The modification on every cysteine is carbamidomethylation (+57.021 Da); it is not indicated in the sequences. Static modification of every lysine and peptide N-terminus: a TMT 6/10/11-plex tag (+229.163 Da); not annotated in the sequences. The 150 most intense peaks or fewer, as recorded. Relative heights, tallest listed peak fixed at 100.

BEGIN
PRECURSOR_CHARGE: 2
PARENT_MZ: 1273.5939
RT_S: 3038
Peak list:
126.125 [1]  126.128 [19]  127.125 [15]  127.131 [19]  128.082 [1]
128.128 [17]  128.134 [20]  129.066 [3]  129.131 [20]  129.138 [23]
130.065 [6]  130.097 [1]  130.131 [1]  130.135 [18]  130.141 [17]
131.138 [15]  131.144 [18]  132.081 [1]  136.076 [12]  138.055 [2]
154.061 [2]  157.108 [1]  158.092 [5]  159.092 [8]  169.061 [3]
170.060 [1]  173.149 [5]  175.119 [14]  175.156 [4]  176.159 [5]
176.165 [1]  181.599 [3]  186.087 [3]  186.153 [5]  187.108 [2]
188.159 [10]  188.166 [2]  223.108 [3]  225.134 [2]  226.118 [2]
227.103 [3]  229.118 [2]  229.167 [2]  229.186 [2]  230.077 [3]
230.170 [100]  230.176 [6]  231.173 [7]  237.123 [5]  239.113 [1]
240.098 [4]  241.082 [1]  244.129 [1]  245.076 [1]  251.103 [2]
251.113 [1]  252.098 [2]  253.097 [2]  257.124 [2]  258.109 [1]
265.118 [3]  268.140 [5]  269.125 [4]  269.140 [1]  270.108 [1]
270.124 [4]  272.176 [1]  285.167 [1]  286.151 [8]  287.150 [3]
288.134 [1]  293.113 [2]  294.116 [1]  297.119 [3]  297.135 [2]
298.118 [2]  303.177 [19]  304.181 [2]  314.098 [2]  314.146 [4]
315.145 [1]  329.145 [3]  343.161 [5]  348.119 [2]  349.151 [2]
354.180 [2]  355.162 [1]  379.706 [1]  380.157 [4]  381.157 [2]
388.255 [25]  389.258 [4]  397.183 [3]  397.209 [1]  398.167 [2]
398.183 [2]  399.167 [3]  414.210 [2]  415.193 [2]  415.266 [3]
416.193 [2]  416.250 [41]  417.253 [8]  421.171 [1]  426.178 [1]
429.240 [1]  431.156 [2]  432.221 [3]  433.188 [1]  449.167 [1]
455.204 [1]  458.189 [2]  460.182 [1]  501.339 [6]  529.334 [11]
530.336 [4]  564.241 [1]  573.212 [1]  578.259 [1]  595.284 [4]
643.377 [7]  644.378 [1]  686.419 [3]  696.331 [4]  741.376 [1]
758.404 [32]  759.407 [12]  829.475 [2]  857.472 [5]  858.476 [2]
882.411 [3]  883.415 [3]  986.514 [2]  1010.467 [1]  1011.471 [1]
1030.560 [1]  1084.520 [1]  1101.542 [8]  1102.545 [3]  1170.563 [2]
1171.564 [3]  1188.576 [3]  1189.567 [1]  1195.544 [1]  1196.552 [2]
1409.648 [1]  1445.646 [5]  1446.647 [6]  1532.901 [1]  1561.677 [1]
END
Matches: {"WINDVEDSYGQQWTYEQR": 0.99}
Chemical formula: C111[13C]4H161N28[15N]O37
Bonds covered: 16 of 17
Species: Rattus norvegicus
Residues whose order the peaks leave open: G10-Q11
Fragment matches:
230.170  cleaved tag
416.250  b_1
758.404  b_4
388.255  a_1
129.138  tag reporter
129.131  tag reporter
128.134  tag reporter
126.128  tag reporter
303.177  y_2
127.131  tag reporter
131.144  tag reporter
130.135  tag reporter
130.141  tag reporter
128.128  tag reporter
131.138  tag reporter
127.125  tag reporter
175.119  y_1
759.407  b_4 isotope
136.076  Y immonium
529.334  b_2
417.253  b_1 isotope
159.092  W immonium
1101.542  b_7
286.151  y_2-NH3
643.377  b_3
231.173  cleaved tag isotope
501.339  a_2
1446.647  y_11 isotope
857.472  b_5
343.161  int IND
237.123  int TY-CO
158.092  y_1-NH3
1445.646  y_11
530.336  b_2 isotope
240.098  int EQ-H2O
314.146  int GQQ
595.284  y_4
389.258  a_1 isotope
270.124  int WT-H2O
696.331  y_5
329.145  int NDV
1102.545  b_7 isotope
265.118  int TY
186.087  int GQ
432.221  y_3
223.108  int SY-CO
230.077  int ND
287.150  int QW-CO
883.415  y_6 isotope
882.411  y_6
1188.576  b_8
986.514  b_6
858.476  b_5 isotope
398.183  int QWT-H2O
416.193  int QWT
293.113  int YE
257.124  int QQ
349.151  int YGQ
304.181  y_2 isotope
458.189  int NDVE
829.475  a_5
1170.563  b_8-H2O
414.210  y_3-H2O
251.103  int SY
229.118  int VE
1196.552  y_9 isotope
415.193  y_3-NH3
644.378  b_3 isotope
288.134  int WT
315.145  int QW
126.125  tag reporter
1195.544  y_9
421.171  int YEQ
258.109  int EQ
285.167  y_2-H2O
1010.467  y_7
1011.471  y_7 isotope
245.076  int ED
1084.520  b_7-NH3
741.376  b_4-NH3
130.131  tag reporter
157.108  y_1-H2O
578.259  y_4-NH3

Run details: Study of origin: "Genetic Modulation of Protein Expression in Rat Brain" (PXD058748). The sample was sourced from Rattus norvegicus. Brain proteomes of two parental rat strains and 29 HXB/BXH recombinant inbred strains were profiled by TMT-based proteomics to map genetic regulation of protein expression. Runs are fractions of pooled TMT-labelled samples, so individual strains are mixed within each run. Sample conditions: material: whole brain. Proteolytic enzyme: trypsin. Instrument: Orbitrap Fusion (fragmentation by HCD).